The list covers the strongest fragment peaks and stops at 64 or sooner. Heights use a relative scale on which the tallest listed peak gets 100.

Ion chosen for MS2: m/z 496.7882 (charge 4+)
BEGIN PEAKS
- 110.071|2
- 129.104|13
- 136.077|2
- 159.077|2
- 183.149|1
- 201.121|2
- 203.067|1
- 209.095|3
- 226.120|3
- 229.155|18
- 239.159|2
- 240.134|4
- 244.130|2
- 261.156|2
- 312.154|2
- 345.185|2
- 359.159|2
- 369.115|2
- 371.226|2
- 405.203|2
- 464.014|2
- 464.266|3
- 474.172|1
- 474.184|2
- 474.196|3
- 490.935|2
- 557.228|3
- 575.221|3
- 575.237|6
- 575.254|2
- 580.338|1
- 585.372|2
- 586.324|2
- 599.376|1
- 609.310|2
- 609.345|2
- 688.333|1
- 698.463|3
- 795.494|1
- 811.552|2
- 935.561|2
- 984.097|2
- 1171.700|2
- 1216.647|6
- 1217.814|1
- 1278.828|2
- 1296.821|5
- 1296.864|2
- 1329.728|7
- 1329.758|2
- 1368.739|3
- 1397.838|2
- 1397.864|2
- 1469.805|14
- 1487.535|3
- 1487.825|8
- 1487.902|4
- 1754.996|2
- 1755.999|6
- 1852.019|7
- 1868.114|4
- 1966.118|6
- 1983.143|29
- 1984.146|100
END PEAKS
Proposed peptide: DDKDTIEKLKEKKLAPI, 0.90
PTMs: none | Elemental formula: C88H154N22O29 | Share of listed intensity explained: 44% | Protein match: Ras-related C3 botulinum toxin substrate 2 (RAC2, P15153) | Position in protein: 121-137 | Order taken from the database: E7-A15, P16-I17
Annotated peaks: a2 (203.067) | y2 (229.155) | b3 (359.159) | b4 (474.184) | b5-H2O (557.228) | b5 (575.237) | y15³⁺ (585.372) | b6 (688.333) | y11-H2O (1278.828) | y11 (1296.821) | b15 (1755.999) | precursor (1984.146)

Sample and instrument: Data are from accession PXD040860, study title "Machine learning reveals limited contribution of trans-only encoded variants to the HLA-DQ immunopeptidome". Biological source: Homo sapiens. Experimental condition: run type: fraction series; strain: IHW09072; material: HLA-homozygous B lymphoblastoid cells; medium: RPMI with 15% fetal bovine serum and sodium pyruvate; extract: HLA-DQ-bound peptides (SPVL3 antibody affinity eluate); fraction: RP-HPLC fraction 20. Peptides analyzed as is, no protease digest. The peptides were measured on TripleTOF 5600.